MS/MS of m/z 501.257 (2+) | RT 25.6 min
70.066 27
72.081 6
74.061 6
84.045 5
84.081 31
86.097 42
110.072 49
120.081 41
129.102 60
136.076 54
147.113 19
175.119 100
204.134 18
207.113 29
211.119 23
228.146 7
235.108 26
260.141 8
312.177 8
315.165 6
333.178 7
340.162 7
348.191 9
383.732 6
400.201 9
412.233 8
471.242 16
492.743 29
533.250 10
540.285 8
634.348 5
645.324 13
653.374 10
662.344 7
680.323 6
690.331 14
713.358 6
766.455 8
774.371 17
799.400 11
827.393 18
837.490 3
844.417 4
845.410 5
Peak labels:
175.119  y1
110.072  immonium H
120.081  immonium F
492.743  parent-NH3++
211.119  b2-NH3
827.393  b6
774.371  y5
690.331  b5
645.324  y4
799.400  a6
312.177  y2
228.146  b2
662.344  a5
340.162  b3-NH3
84.045  immonium E-H2O
Matches: {"AREWFHR": "95%"}
PTMs: none
Elemental formula: C46H64N16O10
Monoisotopic mass: 1000.4991 Da
Intensity explained: 44%
Bonds covered: 4 of 6
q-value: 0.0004
Protein match: Pre-mRNA-processing factor 6 (Prpf6, Q91YR7)
Protein positions: 860-866
Taxon: Mus musculus
Order not shown by the fragments: A1-R2, W4-F5
Likely interfering peptide: YALIQHQK (2+), giving y1 147.113, b2 235.108, b3 348.191, y4 540.285, y5 653.374, y6 766.455, y7 837.490

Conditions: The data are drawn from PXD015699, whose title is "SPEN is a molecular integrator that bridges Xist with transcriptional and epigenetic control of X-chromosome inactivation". Derived from Mus musculus. Recorded for this sample: material: nuclear extract; extract: GFP-trap immunoprecipitate. Peptides were generated by digestion with trypsin. MS2 spectra: HCD, acquired on Q Exactive HF-X.